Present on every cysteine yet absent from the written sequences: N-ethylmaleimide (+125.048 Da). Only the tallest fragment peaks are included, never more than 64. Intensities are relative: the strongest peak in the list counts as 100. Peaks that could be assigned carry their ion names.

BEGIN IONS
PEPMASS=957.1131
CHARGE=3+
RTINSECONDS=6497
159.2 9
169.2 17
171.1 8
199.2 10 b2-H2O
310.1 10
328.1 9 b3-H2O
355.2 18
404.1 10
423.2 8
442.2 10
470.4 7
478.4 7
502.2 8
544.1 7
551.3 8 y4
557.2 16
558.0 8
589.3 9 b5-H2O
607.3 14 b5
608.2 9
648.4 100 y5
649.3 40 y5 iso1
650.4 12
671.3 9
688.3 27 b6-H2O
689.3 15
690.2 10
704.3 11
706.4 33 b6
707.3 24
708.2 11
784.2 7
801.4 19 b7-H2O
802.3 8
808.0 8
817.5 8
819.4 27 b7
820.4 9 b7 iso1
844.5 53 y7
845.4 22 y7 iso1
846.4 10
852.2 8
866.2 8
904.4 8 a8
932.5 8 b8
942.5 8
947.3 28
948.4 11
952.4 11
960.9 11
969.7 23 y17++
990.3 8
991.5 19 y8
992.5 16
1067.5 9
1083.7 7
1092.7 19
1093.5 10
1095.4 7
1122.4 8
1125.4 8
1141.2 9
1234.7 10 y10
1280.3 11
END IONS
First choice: (+42.01)-SSEM(+15.99)NVLIPTEGGDFNEFPVPEQFK
Probability: 0.35
Precursor neutral mass: 2868.317 Da

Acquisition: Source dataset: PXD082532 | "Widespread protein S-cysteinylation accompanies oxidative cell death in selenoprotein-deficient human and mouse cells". Organisms in this study: Homo sapiens and Mus musculus. Sample conditions: extract: in-gel tryptic digest. Digested with trypsin. MS/MS on Orbitrap Fusion Lumos, fragmentation by HCD. Fragments were measured at unit resolution, so match them within 0.5 m/z.